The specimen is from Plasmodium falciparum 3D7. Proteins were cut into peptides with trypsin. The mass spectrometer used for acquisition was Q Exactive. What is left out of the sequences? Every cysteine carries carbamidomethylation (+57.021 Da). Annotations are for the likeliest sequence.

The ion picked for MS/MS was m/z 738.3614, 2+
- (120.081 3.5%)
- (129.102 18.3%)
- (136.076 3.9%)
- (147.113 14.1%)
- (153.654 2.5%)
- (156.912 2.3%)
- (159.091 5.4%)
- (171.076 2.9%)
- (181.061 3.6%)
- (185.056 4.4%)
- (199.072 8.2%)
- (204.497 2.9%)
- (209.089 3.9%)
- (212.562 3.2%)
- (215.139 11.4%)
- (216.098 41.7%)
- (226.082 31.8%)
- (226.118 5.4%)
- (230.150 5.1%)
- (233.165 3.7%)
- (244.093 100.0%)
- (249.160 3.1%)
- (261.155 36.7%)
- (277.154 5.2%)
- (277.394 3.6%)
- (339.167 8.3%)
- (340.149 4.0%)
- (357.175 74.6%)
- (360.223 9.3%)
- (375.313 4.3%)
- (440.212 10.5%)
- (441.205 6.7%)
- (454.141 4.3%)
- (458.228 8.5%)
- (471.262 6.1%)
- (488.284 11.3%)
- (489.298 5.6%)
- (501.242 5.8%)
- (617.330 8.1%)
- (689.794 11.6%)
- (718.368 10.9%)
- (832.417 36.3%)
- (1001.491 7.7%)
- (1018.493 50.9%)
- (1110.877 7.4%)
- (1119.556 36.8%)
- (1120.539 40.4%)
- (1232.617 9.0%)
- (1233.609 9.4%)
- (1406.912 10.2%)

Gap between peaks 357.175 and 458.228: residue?
A residue mass of 101.048, that of threonine (T), matches the observed gap of 101.053.

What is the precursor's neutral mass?
Using (m/z − 1.00728) × 2, the mass is 1474.708 Da.

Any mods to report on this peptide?
No modifications to list.

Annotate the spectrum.
129.102: y1-H2O
147.113: y1
159.091: Imm-W
215.139: internal-LT
216.098: a2
226.082: b2-H2O
244.093: b2
261.155: y2
339.167: b3-H2O
340.149: b3-NH3
357.175: b3
360.223: y3
440.212: b4-H2O
441.205: b4-NH3
458.228: b4
471.262: y4-NH3
488.284: y4
501.242: y8-NH3 2+
617.330: y5
718.368: y6
832.417: y7
1018.493: y8
1119.556: y9
1232.617: y10

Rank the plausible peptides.
NELTWNTEQVNK (confidence 0.99)

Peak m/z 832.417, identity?
m/z 832.417, ion y7, the last 7 residues (NTEQVNK), charge 1+.

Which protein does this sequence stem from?
Glycerol-3-phosphate dehydrogenase (PF3D7_0306400, O97245), residues 624 to 635.